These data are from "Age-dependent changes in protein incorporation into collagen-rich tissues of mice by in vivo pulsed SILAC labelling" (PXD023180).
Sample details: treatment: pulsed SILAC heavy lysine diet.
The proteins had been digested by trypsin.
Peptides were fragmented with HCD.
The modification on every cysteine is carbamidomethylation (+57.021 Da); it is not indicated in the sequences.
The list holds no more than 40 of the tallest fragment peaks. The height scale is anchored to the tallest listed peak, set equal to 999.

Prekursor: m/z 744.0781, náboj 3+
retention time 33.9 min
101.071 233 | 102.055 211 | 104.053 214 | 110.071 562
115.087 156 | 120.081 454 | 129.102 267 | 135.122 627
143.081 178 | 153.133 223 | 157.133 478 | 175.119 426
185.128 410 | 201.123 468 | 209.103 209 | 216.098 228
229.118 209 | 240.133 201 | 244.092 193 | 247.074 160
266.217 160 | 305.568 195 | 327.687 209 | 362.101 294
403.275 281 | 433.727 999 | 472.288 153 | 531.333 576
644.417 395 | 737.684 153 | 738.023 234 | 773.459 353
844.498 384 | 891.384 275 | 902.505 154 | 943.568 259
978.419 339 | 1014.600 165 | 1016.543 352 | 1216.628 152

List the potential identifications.
LASQAK(+6.02)PAAVAAENEEIGAHIK(+6.02) (secure, 99%)

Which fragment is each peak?
Imm-Q (101.071), Imm-E (102.055), Imm-H (110.071), int. AA-CO (115.087), y1-H2O (135.122), int. AA (143.081), y1 (153.133), a2 (157.133), b2 (185.128), int. AH (209.103), int. SQ (216.098), int. PAA (240.133), int. EN (244.092), y2 (266.217), y3 (403.275), b10(2+) (472.288), y5 (531.333), y6 (644.417), b8 (773.459), b9 (844.498), y8 (902.505), b10 (943.568), b11 (1014.600), y9 (1016.543), y11 (1216.628)

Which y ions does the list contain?
y1, y2, y3, y5, y6, y8, y9 and y11.